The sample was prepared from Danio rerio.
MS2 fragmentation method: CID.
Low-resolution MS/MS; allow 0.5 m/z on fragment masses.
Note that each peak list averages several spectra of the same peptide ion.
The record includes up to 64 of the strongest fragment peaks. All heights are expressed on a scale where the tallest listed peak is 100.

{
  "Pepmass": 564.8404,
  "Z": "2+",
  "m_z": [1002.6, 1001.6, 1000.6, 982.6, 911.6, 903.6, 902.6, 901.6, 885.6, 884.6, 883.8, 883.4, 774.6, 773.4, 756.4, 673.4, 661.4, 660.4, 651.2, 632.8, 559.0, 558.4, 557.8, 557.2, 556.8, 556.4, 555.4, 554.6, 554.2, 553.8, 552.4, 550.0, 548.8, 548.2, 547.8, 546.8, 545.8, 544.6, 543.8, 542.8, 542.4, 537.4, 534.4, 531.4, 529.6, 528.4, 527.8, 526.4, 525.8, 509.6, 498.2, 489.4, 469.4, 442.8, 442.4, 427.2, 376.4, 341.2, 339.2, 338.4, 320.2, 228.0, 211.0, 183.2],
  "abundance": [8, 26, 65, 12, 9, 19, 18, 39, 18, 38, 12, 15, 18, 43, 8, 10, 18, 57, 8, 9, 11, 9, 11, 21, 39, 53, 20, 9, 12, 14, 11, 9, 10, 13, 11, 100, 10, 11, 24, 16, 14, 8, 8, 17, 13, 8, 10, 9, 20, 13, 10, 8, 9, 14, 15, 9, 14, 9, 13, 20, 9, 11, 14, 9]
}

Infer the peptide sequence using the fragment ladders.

The precursor is at m/z 564.8404, its charge is 2+, and its neutral mass is 1127.666 Da.

From a start of water plus a proton (19.018), the y ions read from the C-terminal end:
y(n) 376.4: +357.4 = residues left unassigned
y(n) 489.4: +113.0 = L/I
y(n) 660.4: +171.0 = possibly G + N
y(n) 773.4: +113.0 = L/I
y(n) 901.6: +128.2 = K/Q
y(n) 1000.6: +99.0 = V
Last y ion to MH+: 128.1 = K/Q

b-ion series, N-terminus onward, starting at 1.007 (a proton):
b2 228.0: +227.0 = possibly A + R, or K/Q + V, or L/I + N
b4 469.4: +241.4 = possibly K/Q + L/I
b5 526.4: +57.0 = G
b(n) 911.6: +385.2 = residues left unassigned
b(n) 982.6: +71.0 = A
Delta mass, final b ion to full peptide (MH+ minus water): 128.1 = K/Q

b 526.4 plus y 489.4 differs from the neutral mass plus two protons by 113.9 = N
b 911.6 plus y 376.4 differs from the neutral mass plus two protons by 158.3 = possibly A + S, or G + T

From these steps alone: (K/Q)V(K/Q)LGNL[gap 158.3]A(K/Q). L = Leu or Ile.

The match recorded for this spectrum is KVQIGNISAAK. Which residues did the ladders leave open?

SA weighs 158.069, for the gap of 158.3.
Total: 1127.666 Da calculated, 1127.666 Da from the precursor.

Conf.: 99%
Interpreted peaks: {"b2": 228.0, "y4": 376.4, "b4": 469.4, "y5": 489.4, "b5": 526.4, "precursor-NH3++": 556.8, "y7": 660.4, "y7 iso1": 661.4, "y8": 773.4, "y8 iso1": 774.6, "y9": 901.6, "y9 iso1": 902.6, "b9": 911.6, "b10": 982.6, "y10": 1000.6, "y10 iso1": 1001.6}